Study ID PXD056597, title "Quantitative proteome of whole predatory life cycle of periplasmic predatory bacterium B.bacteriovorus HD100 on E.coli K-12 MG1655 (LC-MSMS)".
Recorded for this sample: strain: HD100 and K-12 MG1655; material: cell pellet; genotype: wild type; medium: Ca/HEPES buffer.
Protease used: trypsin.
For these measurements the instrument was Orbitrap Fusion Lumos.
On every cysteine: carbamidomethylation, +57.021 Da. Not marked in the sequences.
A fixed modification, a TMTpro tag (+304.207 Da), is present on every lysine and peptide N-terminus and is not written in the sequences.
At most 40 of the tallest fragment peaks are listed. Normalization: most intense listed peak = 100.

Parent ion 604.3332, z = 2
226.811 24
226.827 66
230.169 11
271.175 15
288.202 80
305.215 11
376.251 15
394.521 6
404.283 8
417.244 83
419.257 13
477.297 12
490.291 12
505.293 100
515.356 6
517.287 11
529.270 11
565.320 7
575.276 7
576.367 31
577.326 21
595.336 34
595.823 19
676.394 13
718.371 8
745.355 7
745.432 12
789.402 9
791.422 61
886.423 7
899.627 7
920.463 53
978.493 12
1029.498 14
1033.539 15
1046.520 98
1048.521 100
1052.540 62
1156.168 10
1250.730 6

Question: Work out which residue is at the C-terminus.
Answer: Arginine, symbol R.

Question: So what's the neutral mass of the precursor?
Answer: The m/z less the proton mass (1.00728), all multiplied by 2, is 1206.652 Da.

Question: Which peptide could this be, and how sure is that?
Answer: NASVDEIR
How sure: confident

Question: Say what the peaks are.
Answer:
y2-NH3+ 271.175
y2+ 288.202
whole tag 305.215
y3+ 417.244
b1+ 419.257
b2+ 490.291
b3+ 577.326
prec-NH3++ 595.823
b4+ 676.394
y6+ 718.371
y7+ 789.402
b5+ 791.422
b6+ 920.463
b7+ 1033.539